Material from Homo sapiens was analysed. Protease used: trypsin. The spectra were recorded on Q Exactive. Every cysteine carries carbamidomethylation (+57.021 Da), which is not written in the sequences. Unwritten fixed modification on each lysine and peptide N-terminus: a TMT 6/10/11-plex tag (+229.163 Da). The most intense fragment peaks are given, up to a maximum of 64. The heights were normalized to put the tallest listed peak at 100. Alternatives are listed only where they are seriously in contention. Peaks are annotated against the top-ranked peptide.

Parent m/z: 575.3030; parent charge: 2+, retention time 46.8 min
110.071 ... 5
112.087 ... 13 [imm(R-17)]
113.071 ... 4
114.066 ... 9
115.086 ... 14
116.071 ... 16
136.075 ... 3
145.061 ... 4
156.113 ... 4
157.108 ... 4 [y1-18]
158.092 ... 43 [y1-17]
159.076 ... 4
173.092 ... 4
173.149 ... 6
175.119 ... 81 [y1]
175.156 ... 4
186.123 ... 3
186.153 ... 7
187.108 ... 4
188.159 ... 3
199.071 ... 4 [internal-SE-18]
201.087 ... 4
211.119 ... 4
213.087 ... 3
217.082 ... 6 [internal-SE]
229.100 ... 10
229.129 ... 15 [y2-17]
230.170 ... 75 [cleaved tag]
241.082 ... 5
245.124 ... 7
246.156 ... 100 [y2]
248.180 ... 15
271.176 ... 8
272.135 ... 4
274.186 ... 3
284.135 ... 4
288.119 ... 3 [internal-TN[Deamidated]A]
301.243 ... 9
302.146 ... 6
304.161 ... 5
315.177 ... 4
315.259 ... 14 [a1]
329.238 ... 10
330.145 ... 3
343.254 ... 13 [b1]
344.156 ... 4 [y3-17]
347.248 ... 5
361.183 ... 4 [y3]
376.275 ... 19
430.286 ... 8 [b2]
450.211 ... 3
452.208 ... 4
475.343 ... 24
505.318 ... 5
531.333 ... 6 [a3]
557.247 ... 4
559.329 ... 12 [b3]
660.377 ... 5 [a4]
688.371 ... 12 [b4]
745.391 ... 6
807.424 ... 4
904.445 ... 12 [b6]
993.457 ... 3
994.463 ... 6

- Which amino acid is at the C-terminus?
  Arginine, R.

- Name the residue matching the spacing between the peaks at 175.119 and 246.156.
  Difference 71.037, in line with alanine (A) (residue mass 71.037).

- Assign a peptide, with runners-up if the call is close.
  ISEETN[Deamidated]AR
Posterior probability: 0.99
Alternative assignments: none

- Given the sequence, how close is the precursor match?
  Calculated m/z 575.3011 implies an error of +3.3 ppm.

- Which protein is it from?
  Structural maintenance of chromosomes protein 6 (SMC6, Q96SB8), residues 335 to 342.

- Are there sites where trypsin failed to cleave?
  None present.

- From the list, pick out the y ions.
  y1, y2 and y3.